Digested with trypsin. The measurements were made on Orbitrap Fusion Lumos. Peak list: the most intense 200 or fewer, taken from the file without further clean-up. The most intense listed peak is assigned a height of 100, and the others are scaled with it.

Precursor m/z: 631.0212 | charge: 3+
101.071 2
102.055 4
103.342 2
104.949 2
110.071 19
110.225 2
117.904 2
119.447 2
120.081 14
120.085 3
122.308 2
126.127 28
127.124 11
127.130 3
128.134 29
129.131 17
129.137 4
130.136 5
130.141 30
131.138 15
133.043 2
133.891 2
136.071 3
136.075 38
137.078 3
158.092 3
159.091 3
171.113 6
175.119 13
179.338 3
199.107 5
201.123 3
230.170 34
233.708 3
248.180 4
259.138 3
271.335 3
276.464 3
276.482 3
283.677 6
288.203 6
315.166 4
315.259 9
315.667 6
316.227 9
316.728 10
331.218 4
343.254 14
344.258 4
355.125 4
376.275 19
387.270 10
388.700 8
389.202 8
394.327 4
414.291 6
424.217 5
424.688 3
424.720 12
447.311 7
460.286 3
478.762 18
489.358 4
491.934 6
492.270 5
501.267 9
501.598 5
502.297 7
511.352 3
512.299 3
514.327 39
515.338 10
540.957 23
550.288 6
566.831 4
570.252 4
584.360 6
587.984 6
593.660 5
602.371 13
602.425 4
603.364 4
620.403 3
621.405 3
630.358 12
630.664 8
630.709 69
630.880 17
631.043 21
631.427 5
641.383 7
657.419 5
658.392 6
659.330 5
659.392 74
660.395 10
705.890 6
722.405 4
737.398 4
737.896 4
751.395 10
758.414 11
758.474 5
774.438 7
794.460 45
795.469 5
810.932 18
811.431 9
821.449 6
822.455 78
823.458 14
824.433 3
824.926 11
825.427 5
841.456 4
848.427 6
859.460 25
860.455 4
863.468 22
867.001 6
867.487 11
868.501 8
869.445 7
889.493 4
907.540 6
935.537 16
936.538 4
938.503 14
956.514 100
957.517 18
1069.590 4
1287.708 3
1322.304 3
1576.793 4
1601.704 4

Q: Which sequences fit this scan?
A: [TMT6plex]-IATSGYLPTQQDVLR (confident, 99%)

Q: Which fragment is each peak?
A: y1 +R at 175.119 | y2 +L at 288.203 | y3 +V at 387.270 | y4 +D at 502.297 | y6 +QQ at 758.414 | y7 +T at 859.460 | y8 +P at 956.514 | y8 2+ at 478.762 | y9 +L at 1069.590 | b1 +[TMT6plex]-I at 343.254 | b2 +A at 414.291 | b3 +T at 515.338 | b4 +S at 602.371 | b5 +G at 659.392 | b6 +Y at 822.455 | b7 +L at 935.537 | y1-NH3 at 158.092 | y7-H2O at 841.456 | y8-H2O at 938.503 | b4-H2O at 584.360 | b5-H2O at 641.383 | a1 at 315.259 | a6 at 794.460 | a7 at 907.540 | internal PT-CO at 171.113 | internal PT at 199.107 | internal PTQQD at 570.252 | immonium Q at 101.071 | immonium Y at 136.075 | whole tag at 230.170 | reporter ion at 126.127 | reporter ion at 127.124 | reporter ion at 127.130 | reporter ion at 128.134 | reporter ion at 129.131 | reporter ion at 129.137 | reporter ion at 130.136 | reporter ion at 130.141 | reporter ion at 131.138 | immonium Y M+1 at 137.078 | b1 M+1 at 344.258 | b5 M+1 at 660.395 | a6 M+1 at 795.469 | b6 M+1 at 823.458 | b7 M+1 at 936.538 | y8 M+1 at 957.517

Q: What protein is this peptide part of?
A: Guanine nucleotide-binding protein subunit alpha (GNA11, A0ABI8ARC0), residues 167 to 181.

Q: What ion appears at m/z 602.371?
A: Peak at m/z 602.371, assigned b4: the first 4 residues (IATS), charge 1+.

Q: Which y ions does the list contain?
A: y1, y2, y3, y4, y6, y7, y8 and y9.

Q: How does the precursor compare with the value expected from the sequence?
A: Since the calculated m/z is 631.0211, the error works out to +0.2 ppm.